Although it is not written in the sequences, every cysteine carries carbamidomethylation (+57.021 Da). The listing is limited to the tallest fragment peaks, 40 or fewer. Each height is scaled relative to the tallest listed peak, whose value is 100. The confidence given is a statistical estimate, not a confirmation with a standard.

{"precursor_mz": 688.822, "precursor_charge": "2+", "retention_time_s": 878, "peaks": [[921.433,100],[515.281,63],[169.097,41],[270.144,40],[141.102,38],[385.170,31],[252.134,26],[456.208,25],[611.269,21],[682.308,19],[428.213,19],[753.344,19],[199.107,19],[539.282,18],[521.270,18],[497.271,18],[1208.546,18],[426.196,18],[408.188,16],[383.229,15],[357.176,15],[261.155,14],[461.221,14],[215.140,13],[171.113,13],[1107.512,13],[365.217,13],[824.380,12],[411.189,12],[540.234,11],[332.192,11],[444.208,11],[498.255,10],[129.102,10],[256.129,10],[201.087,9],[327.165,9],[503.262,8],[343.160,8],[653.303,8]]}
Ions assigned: 411.189 [y3 +M(diox)TK], 540.234 [y4 +E], 611.269 [y5 +A], 682.308 [y6 +A], 753.344 [y7 +A], 824.380 [y8 +A], 921.433 [y9 +P], 461.221 [y9(2+)], 1208.546 [y12 +TGE], 653.303 [y13(2+) +P], 169.097 [b2 +AP], 270.144 [b3 +T], 327.165 [b4 +G], 456.208 [b5 +E], 129.102 [y1-18], 252.134 [b3-18], 141.102 [a2], 428.213 [a5], 171.113 [internal PT-28], 199.107 [internal PT], 201.087 [internal AE], 256.129 [internal PTG], 343.160 [internal AAAE], 385.170 [internal PTGE]
Peptide: APTGEPAAAAEM(diox)TK
Certainty: fairly confident, 90%
PTMs: dioxidation on M12
Elemental formula: C56H93N15O23S
Share of listed intensity explained: 66%
Bonds covered: 11 of 13
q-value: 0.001
Neutral mass: 1375.629 Da
Order not shown by the fragments: M12-K14

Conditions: The digesting enzyme was trypsin. The measurements used Q Exactive as the mass spectrometer and HCD for fragmentation.